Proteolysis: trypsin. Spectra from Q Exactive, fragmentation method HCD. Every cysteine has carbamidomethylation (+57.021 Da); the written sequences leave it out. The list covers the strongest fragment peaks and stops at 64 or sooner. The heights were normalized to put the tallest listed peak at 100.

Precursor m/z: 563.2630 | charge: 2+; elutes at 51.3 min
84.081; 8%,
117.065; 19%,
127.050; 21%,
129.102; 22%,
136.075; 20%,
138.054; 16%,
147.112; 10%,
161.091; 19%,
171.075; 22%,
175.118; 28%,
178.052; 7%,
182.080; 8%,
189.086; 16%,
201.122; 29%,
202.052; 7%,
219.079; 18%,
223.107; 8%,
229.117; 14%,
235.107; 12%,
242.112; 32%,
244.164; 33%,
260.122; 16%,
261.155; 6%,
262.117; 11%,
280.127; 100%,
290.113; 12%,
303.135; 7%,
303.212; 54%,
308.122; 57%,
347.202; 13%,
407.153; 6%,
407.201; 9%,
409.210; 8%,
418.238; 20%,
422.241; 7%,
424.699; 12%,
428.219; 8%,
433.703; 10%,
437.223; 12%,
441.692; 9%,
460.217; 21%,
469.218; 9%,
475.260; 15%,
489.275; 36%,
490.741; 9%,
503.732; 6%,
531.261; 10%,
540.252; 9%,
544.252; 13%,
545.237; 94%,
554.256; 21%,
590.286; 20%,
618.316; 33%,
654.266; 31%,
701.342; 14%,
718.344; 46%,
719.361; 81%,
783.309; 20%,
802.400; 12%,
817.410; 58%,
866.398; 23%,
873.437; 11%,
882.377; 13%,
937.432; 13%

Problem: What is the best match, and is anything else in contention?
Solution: TSAM(+15.99)TEAAATR
Est. probability: 0.99
Also possible: none in contention

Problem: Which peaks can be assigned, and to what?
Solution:
- y1, 175.118
- y3, 347.202
- y4, 418.238
- y5, 489.275
- y6, 618.316
- y7, 719.361
- y8, 866.398
- y8^2, 433.703
- y9, 937.432
- y9^2, 469.218
- b2, 189.086
- b3, 260.122
- b4, 407.153
- y8-CH4SO, 802.400
- y8-H2O^2, 424.699
- y9-CH4SO, 873.437
- y9-CH4SO^2, 437.223
- y9-H2O^2, 460.217
- y10-H2O^2, 503.732
- b2-H2O, 171.075
- b3-H2O, 242.112
- a2, 161.091
- precursor-CH4SO^2, 531.261
- precursor-H2O^2, 554.256

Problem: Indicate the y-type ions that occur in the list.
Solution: y1, y3, y4, y5, y6, y7, y8 and y9.